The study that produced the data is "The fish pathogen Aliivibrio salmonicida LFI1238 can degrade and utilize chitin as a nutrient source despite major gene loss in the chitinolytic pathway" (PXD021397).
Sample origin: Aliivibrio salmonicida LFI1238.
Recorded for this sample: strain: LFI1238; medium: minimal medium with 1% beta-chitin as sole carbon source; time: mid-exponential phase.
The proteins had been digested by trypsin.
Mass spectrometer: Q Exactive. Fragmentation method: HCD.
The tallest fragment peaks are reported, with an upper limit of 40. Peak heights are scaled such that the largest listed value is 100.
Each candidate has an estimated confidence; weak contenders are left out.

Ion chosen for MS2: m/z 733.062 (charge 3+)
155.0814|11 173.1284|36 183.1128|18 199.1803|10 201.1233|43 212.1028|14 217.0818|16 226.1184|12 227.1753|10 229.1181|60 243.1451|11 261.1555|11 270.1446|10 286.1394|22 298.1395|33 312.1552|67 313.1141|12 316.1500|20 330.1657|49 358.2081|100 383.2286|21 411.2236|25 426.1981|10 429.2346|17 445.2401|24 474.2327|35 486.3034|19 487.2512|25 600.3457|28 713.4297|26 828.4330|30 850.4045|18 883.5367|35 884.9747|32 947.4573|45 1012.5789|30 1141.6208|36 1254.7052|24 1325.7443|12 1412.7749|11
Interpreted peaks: 261.16 -> y3, 358.21 -> y4, 486.30 -> y5, 600.35 -> y6, 713.43 -> y7, 883.54 -> y9, 1012.58 -> y10, 1141.62 -> y11, 1254.71 -> y12, 1325.74 -> y13, 1412.77 -> y14, 828.43 -> y17²⁺, 884.97 -> y18²⁺, 229.12 -> b2, 330.17 -> b3, 429.23 -> b4, 243.15 -> y3-H2O, 312.16 -> b3-H2O, 411.22 -> b4-H2O, 201.12 -> a2, 155.08 -> PG internal, 199.18 -> LL-CO internal, 212.10 -> PGG internal, 217.08 -> DT internal, 227.18 -> LL internal, 286.14 -> LGD internal, 298.14 -> DTV-H2O internal, 316.15 -> DTV internal
Leading candidate: IDTVLGDASALEEGLLNKPGGK
Reliability: 99%
Modified residues: none; Matched intensity: 75%; Cleavages seen: 15 of 21; Protein: Arginine/ornithine periplasmic binding protein-dependent transporter (aotJ, B6EH61); Location: 175-196; Precursor neutral mass: 2196.164 Da; Order not fixed by the main ion series: I1-D2, G6-A8, G14-L15, G20-K22